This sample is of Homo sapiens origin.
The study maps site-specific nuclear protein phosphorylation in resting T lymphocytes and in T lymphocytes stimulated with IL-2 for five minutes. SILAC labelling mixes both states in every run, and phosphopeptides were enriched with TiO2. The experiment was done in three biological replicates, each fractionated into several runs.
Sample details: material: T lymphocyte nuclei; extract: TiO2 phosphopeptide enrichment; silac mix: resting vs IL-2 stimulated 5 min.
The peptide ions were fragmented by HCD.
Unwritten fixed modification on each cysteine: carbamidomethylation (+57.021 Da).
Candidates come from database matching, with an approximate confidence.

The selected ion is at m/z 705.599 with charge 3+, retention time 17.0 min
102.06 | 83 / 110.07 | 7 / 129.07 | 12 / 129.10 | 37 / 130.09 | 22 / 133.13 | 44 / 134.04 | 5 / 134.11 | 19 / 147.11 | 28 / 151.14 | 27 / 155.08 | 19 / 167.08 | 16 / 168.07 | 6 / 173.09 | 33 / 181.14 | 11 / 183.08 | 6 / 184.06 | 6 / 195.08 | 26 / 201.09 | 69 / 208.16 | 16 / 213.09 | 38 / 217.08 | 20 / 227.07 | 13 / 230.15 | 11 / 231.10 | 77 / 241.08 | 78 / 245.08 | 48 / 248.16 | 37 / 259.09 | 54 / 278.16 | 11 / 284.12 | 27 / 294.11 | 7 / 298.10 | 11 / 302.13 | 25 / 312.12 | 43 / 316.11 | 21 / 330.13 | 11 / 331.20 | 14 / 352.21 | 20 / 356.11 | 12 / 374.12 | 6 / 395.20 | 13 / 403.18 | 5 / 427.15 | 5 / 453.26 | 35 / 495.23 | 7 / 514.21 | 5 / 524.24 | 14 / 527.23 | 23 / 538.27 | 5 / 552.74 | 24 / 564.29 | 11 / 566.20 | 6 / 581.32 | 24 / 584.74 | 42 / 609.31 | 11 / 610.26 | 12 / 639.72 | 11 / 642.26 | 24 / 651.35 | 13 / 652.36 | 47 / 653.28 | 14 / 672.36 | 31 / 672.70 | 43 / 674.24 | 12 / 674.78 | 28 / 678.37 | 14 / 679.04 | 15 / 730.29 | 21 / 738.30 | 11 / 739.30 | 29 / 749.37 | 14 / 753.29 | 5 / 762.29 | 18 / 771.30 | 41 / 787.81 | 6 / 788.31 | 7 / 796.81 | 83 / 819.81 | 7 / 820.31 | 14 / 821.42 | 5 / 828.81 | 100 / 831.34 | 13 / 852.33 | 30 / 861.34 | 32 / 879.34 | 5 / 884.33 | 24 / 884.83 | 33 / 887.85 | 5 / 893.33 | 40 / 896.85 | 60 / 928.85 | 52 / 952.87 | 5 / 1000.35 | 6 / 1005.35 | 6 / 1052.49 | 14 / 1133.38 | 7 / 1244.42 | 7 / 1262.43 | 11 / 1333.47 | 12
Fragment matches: 147.11 y1 +K | 248.16 y2 +T | 395.20 y3 +M[Oxidation] | 524.24 y4 +E | 653.28 y5 +E | 527.23 y8(2+) +RDE | 584.74 y9(2+) +D | 642.26 y10(2+) +D | 771.30 y12(2+) +EE | 828.81 y13(2+) +D | 893.33 y14(2+) +E | 928.85 y15(2+) +A | 259.09 b2 +EE | 330.13 b3 +A | 1333.47 b11 | 129.10 y1-18 | 130.09 y1-17 | 230.15 y2-18 | 331.20 y3-64 | 879.34 y7-18 | 495.23 y8-64(2+) | 552.74 y9-64(2+) | 610.26 y10-64(2+) | 739.30 y12-64(2+) | 762.29 y12-18(2+) | 796.81 y13-64(2+) | 819.81 y13-18(2+) | 820.31 y13-17(2+) | 861.34 y14-64(2+) | 884.33 y14-18(2+) | 896.85 y15-64(2+) | 241.08 b2-18 | 312.12 b3-18 | 102.06 a1 | 231.10 a2 | 302.13 a3 | 173.09 internal-EA-28 | 183.08 internal-EA-18 | 201.09 internal-EA | 217.08 internal-ED-28 | 227.07 internal-ED-18 | 245.08 internal-ED | 298.10 internal-AED-18 | 316.11 internal-AED | 356.11 internal-EDE-18 | 374.12 internal-EDE | 884.83 y14-18(2+) iso1
Best candidate: EEAEDEEDDRDEEEM[Oxidation]TK (confident, 99%)
Elemental formula: C80H123N21O44S; Monoisotopic mass: 2113.7753 Da; Explained intensity: 65%; Cleavages seen: 13 of 16